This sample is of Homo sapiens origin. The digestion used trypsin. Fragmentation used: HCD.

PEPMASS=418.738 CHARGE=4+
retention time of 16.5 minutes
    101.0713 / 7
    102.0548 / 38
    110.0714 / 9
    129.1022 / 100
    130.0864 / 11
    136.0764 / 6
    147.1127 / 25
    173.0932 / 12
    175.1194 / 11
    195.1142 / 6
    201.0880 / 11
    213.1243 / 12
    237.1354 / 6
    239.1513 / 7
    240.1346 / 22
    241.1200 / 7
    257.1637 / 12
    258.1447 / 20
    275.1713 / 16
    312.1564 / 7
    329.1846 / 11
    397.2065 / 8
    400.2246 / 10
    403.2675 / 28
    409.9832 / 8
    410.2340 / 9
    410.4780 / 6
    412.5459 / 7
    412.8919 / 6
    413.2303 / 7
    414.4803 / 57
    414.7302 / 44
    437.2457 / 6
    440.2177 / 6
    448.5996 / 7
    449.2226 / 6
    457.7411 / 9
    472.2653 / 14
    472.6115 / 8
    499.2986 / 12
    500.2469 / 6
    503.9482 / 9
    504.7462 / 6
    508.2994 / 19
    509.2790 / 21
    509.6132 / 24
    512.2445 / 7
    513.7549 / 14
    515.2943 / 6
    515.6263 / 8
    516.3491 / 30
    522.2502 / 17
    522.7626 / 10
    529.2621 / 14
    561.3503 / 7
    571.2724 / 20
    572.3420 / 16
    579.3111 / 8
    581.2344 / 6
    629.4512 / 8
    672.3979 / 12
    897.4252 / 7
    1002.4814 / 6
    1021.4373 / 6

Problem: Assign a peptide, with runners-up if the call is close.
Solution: KEAAEKEQELLKQK [0.99]

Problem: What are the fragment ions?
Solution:
* 101.0713 = immonium Q
* 102.0548 = immonium E
* 129.1022 = y(1)-H2O
* 130.0864 = y(1)-NH3
* 147.1127 = y(1)
* 173.0932 = int(EA-CO)
* 201.0880 = int(EA)
* 240.1346 = b(2)-H2O
* 241.1200 = b(2)-NH3
* 258.1447 = b(2)
* 275.1713 = y(2)
* 312.1564 = b(3)-NH3
* 329.1846 = b(3)
* 400.2246 = b(4)
* 403.2675 = y(3)
* 414.4803 = parent-NH3⁴⁺
* 414.7302 = parent-NH3⁴⁺ M+1
* 449.2226 = b(8)-NH3²⁺
* 457.7411 = b(8)²⁺
* 472.2653 = y(12)³⁺
* 508.2994 = y(8)²⁺
* 509.2790 = b(13)³⁺
* 509.6132 = b(13)³⁺ M+1
* 512.2445 = b(5)-NH3
* 516.3491 = y(4)
* 522.2502 = b(9)²⁺
* 529.2621 = b(5)
* 572.3420 = y(9)²⁺
* 897.4252 = b(8)-NH3

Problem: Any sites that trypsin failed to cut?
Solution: The peptide has 3, after K1, K6 and K12.

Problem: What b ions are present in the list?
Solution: b2, b3, b4, b5, b8, b9 and b13.

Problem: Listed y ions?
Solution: y1, y2, y3, y4, y8, y9 and y12.

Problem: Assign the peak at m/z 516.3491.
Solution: m/z 516.3491, ion y(4), the last 4 residues (LKQK), charge 1+.